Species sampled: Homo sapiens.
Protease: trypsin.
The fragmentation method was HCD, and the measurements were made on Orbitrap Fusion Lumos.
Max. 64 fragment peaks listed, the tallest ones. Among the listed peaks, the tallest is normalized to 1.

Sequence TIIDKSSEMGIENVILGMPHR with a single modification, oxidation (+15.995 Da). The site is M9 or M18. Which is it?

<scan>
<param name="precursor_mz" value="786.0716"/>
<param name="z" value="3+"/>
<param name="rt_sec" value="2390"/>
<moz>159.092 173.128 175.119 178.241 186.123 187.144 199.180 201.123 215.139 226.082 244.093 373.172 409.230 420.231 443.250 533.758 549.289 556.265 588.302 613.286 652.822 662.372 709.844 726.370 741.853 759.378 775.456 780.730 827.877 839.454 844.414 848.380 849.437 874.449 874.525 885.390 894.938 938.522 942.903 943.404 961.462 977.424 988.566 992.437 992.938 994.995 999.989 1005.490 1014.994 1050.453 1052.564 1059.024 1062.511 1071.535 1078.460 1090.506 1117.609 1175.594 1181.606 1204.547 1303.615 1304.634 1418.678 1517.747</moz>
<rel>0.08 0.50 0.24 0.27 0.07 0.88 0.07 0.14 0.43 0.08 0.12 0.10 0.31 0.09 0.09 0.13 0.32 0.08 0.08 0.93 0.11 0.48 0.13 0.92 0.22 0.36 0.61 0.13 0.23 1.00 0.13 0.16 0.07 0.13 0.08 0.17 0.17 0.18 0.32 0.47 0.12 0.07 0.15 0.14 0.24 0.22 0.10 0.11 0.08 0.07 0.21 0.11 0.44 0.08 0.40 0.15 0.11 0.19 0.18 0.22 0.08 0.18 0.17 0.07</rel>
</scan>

M18 bears the modification, and the peptide is TIIDKSSEMGIENVILGM[Oxidation]PHR. Looking at y5 at 613.286, y6 at 726.370 and y7 at 839.454, the match is with M18, not with M9.

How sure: 0.99
Assignments: y1 175.119; a2 187.144; b2 215.139; int. EN-18 226.082; int. EN 244.093; y3 409.230; y7^2 420.231; b4 443.250; y5-64 549.289; y4 556.265; b11^2 588.302; y5 613.286; b12^2 652.822; y6-64 662.372; b13^2 709.844; y6 726.370; b14^2 759.378; y7-64 775.456; y7 839.454; b8 874.449; y8-64 874.525; y8 938.522; y9-64 988.566; b9 1005.490; y18^2 1014.994; y9 1052.564; b10 1062.511; y19^2 1071.535; y10-64 1117.609; b11 1175.594; y10 1181.606; b12 1304.634; b13 1418.678; b14 1517.747